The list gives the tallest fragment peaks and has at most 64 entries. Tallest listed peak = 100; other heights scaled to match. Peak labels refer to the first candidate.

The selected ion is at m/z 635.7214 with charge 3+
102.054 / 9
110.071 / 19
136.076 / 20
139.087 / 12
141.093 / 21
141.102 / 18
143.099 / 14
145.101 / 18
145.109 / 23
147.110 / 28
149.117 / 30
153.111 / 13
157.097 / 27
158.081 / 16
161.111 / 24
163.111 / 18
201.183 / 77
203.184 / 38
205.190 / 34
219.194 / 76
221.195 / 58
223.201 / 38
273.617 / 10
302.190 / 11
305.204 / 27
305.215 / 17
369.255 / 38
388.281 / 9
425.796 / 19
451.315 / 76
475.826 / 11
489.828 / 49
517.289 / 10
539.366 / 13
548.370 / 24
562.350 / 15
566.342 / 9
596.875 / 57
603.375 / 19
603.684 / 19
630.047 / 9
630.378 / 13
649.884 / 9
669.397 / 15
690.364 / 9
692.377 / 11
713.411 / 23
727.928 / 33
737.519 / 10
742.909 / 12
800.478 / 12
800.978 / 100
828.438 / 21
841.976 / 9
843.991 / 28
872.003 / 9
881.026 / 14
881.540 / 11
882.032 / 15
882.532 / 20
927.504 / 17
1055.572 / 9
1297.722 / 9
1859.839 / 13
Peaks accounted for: {"y1 +K[+304.2054]": 451.315, "y2 +D": 566.342, "y3 +F": 713.411, "y4 +D": 828.438, "y5 +V": 927.504, "y6 +Q": 1055.572, "b1 +[+304.2054]-K[+304.2054]": 737.519, "b1 2+": 369.255, "b2 2+ +L": 425.796, "b3 2+ +Q": 489.828, "b4 2+ +V": 539.366, "b5 2+ +D": 596.875, "b7 2+ +FD": 727.928, "p-NH3 3+": 630.047, "intact tag": 305.215, "p-NH3 3+ isotope": 630.378}
Proposed peptide: [+304.2054]-K[+304.2054]LQVDFDK[+304.2054], confident
Chemical formula: C66[13C]21H145N20[15N]3O23; Share of listed intensity explained: 28%; Bond coverage: 7 of 7; Neutral mass: 1904.142 Da; Residues whose order the peaks leave open: none

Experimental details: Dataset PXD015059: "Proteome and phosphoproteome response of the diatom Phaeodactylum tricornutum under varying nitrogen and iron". Source species: Phaeodactylum tricornutum. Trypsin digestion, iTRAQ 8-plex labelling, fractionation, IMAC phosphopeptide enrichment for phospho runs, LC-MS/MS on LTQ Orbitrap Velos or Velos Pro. Instrument | LTQ Orbitrap Velos.